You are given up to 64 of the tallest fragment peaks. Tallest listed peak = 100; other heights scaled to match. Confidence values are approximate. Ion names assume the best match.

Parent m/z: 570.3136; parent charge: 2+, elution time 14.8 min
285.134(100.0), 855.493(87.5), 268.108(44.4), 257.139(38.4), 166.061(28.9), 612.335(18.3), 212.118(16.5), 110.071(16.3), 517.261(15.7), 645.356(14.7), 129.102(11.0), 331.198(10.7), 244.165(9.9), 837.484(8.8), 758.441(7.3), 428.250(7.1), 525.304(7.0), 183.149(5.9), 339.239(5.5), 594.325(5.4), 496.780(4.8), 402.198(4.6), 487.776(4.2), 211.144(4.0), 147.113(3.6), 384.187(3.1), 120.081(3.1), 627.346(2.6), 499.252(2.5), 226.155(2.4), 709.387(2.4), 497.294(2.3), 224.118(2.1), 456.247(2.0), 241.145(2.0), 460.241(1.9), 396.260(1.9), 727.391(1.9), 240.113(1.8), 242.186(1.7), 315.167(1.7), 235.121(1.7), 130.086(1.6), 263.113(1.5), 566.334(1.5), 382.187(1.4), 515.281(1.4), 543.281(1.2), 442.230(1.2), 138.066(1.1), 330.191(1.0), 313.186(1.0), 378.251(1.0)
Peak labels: 147.113 (y1 +K), 244.165 (y2 +P), 331.198 (y3 +S), 460.241 (y4 +E), 517.261 (y5 +G), 645.356 (y6 +K), 758.441 (y7 +L), 855.493 (y8 +P), 428.250 (y8²⁺), 496.780 (y9²⁺ +H), 285.134 (b2 +FH), 382.187 (b3 +P), 129.102 (y1-H2O), 130.086 (y1-NH3), 226.155 (y2-H2O), 313.186 (y3-H2O), 442.230 (y4-H2O), 499.252 (y5-H2O), 627.346 (y6-H2O), 837.484 (y8-H2O), 487.776 (y9-H2O²⁺), 257.139 (a2), 183.149 (PL-CO internal), 211.144 (PL internal), 235.121 (HP internal), 242.186 (LK internal), 315.167 (KGE internal), 339.239 (PLK internal), 396.260 (PLKG internal), 402.198 (KGES internal), 525.304 (PLKGE internal), 612.335 (PLKGES internal), 110.071 (immonium H), 120.081 (immonium F)
Hits:
1. FHPLKGESPK: 0.99
Mods: none
Elemental formula: C53H82N14O14
Theoretical neutral mass: 1138.6135 Da
Precursor mass error: -0.7 ppm
Bond coverage: 9 of 9
Order not shown by the fragments: none

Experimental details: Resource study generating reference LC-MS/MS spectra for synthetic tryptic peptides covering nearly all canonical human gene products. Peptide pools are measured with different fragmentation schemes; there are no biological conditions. Sample conditions: run type: standard. Fragmentation method: HCD. No biological sample was used; the peptides were synthesised.